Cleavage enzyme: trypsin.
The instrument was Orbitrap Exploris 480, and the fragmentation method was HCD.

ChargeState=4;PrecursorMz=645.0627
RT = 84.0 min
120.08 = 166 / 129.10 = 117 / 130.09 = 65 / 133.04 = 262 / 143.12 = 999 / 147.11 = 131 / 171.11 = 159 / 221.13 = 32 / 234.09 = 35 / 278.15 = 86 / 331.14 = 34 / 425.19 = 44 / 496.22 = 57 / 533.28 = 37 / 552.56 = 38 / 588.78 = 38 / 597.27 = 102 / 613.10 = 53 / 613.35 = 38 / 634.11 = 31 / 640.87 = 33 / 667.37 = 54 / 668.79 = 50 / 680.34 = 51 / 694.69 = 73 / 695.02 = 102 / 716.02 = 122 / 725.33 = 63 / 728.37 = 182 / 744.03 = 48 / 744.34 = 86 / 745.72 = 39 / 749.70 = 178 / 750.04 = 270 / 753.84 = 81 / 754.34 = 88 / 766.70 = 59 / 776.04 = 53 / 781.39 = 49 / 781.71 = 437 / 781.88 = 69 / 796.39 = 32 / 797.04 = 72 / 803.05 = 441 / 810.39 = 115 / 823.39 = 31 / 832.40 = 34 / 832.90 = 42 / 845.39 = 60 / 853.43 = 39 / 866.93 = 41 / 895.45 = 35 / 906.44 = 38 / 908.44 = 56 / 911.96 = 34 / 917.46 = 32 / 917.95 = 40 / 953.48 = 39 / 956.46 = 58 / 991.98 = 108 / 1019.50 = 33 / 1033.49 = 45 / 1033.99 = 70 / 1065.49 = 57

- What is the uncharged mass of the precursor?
  Take the m/z, subtract 1.00728, multiply what remains by 4, and you get 2576.222 Da.

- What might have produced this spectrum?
  GLC[Carbamidomethyl]TGC[Carbamidomethyl]SRLDRTEIITFTAM[Oxidation]MK
Confidence in the match: probable, 90%
Alternative assignments: GLC[Carbamidomethyl]TGC[Carbamidomethyl]SRLDRTEIITFTAMM[Oxidation]K, outside chance, 10%
Same sequence; the site is what is uncertain.

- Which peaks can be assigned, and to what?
  120.08: immonium F; 129.10: y1-H2O+; 130.09: y1-NH3+; 133.04: immonium C(cam); 143.12: a2+; 147.11: y1+; 171.11: b2+; 278.15: y2+; 331.14: b3+; 425.19: y3+; 496.22: y4+; 533.28: y5-CH4SO+; 597.27: y5+; 680.34: y6-CH4SO+; 694.69: b18+++; 695.02: b18+++ iso1; 716.02: y18+++; 744.34: y6+; 749.70: y19+++; 750.04: y19+++ iso1; 753.84: b13++; 754.34: b13++ iso1; 781.39: y7-CH4SO+; 803.05: y20+++; 810.39: b14++; 845.39: y7+; 866.93: b15++; 908.44: b16-H2O++; 917.46: b16++; 917.95: b16++ iso1

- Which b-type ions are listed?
  b2, b3, b13, b14, b15, b16 and b18.

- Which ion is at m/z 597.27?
  You are looking at y5+ at m/z 597.27, which corresponds to the last 5 residues (TAMMK), charge 1+.

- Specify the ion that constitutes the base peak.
  m/z 143.12: a2+, the first 2 residues (GL), charge 1+, minus CO.

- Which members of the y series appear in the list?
  y1, y2, y3, y4, y5, y6, y7, y18, y19 and y20.